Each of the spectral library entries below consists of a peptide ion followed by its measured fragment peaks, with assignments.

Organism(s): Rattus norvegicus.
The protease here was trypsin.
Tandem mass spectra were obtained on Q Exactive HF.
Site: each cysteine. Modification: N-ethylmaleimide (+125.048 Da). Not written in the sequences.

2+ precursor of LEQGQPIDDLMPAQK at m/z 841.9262
120.081 = 82
129.066 = 64
129.102 = 340 "y1-H2O"
130.086 = 73 "y1-NH3"
136.075 = 136
147.112 = 149 "y1"
169.096 = 66
175.119 = 149
183.148 = 67
186.087 = 164
186.123 = 430
200.102 = 84
203.113 = 119
214.118 = 150
215.138 = 164 "a2"
240.097 = 117
243.133 = 212 "b2"
258.107 = 87
258.143 = 70 "y2-NH3"
296.134 = 96
297.118 = 207
297.155 = 117 "int(PAQ)"
314.145 = 263 "int(QGQ)"
342.176 = 121
371.192 = 138 "b3"
404.248 = 63
413.213 = 67
428.214 = 80 "b4"
431.234 = 77
441.195 = 74 "int(PIDD)"
443.260 = 1000 "y4"
445.237 = 109
491.284 = 95
538.257 = 69 "b5-H2O"
554.279 = 88 "int(PIDDL)"
556.275 = 87 "b5"
574.300 = 139 "y5"
615.327 = 96
638.348 = 144
645.367 = 153
685.320 = 86 "int(PIDDLM)"
686.360 = 91
687.378 = 68 "y6"
726.838 = 102
758.449 = 87
767.394 = 178
802.399 = 72
831.457 = 115
832.445 = 69
866.458 = 104
886.519 = 108
917.435 = 123 "y8"
949.495 = 71
957.539 = 75
1013.491 = 70 "y9-NH3"
1072.577 = 92
1078.527 = 80
1127.574 = 611 "y10"
1142.536 = 80
1207.595 = 95
1271.568 = 67
1278.610 = 141
1312.650 = 75 "y12"
1342.623 = 130
Confidence: firm